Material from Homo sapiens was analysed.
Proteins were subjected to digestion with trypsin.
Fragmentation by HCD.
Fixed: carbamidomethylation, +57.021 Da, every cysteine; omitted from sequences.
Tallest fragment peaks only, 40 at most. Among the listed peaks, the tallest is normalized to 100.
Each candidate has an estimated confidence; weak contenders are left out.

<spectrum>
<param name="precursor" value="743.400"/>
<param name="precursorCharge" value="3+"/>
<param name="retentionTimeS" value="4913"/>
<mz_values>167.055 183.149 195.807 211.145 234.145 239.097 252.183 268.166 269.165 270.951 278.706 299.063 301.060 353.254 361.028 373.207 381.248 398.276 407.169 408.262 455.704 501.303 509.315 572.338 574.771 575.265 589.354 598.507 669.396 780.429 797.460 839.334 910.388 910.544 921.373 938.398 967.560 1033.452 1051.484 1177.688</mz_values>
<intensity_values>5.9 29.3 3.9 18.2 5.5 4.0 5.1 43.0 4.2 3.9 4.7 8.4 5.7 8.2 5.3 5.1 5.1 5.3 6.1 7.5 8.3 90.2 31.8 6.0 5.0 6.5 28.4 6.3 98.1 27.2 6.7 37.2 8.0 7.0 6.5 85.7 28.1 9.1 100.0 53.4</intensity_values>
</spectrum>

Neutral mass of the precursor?
That works out to 2227.178 Da: (m/z − 1.00728) × 3.

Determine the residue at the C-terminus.
Lysine, K.

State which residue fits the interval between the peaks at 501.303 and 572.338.
Spacing 71.035 -> alanine (A), residue mass 71.037.

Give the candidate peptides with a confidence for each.
N(deam)GPHSNSSGVLPLGLQPAPGLSK
How sure: 95%

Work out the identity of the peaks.
1051.484 [b(11)] | 669.396 [y(7)] | 501.303 [y(5)] | 938.398 [b(10)] | 1177.688 [y(12)] | 268.166 [internal PLG] | 839.334 [b(9)] | 183.149 [internal LP-CO] | 589.354 [y(12)(2+)] | 967.560 [y(10)] | 780.429 [y(8)-NH3] | 211.145 [internal LP] | 910.544 [y(9)] | 797.460 [y(8)] | 921.373 [b(10)-NH3] | 407.169 [b(4)] | 572.338 [y(6)] | 234.145 [y(2)] | 381.248 [internal LPLG] | 574.771 [b(12)(2+)]

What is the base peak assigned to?
At m/z 1051.484: b(11), corresponding to the first 11 residues (NGPHSNSSGVL), charge 1+.

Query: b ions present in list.
b4, b9, b10, b11 and b12.